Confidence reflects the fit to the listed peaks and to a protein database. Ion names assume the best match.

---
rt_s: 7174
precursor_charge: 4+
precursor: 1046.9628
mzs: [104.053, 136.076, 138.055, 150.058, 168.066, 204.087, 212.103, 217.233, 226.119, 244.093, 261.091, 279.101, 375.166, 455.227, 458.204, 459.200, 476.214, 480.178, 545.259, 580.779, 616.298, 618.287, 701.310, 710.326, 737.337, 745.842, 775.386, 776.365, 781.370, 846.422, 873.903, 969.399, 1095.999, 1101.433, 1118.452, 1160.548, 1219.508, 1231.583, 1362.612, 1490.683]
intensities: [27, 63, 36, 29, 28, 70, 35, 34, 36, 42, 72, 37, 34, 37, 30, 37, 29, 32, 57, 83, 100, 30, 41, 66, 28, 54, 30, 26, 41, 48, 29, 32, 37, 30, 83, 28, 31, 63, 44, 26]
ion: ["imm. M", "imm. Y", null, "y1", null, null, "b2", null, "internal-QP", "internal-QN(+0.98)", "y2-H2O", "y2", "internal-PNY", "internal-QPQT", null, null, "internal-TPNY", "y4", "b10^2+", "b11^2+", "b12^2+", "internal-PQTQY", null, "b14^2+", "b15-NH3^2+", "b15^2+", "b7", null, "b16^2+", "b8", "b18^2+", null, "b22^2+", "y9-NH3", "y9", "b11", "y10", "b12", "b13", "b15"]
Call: NPHVQQAAQN(+0.98)AAMGAAQGAMNQPQTQYSATPNYTYSNEM
Probability: 70%
Could also be: NPHVQQAAQ(+0.98)NAAMGAAQGAMNQPQTQYSATPNYTYSNEM, probability 15%
Protein match: Secretory carrier-associated membrane protein 5 (SCAMP5, Q8TAC9)
Protein's organism: Homo sapiens

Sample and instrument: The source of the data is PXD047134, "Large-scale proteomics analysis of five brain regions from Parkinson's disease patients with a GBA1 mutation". The sample derives from Homo sapiens. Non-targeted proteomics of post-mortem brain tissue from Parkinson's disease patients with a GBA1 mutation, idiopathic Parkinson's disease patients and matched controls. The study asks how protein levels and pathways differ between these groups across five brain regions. Experimental condition: material: brain tissue; clinical group: idiopathic Parkinson's disease. Protein cleavage by trypsin. Instrument and fragmentation method: Q Exactive HF, HCD.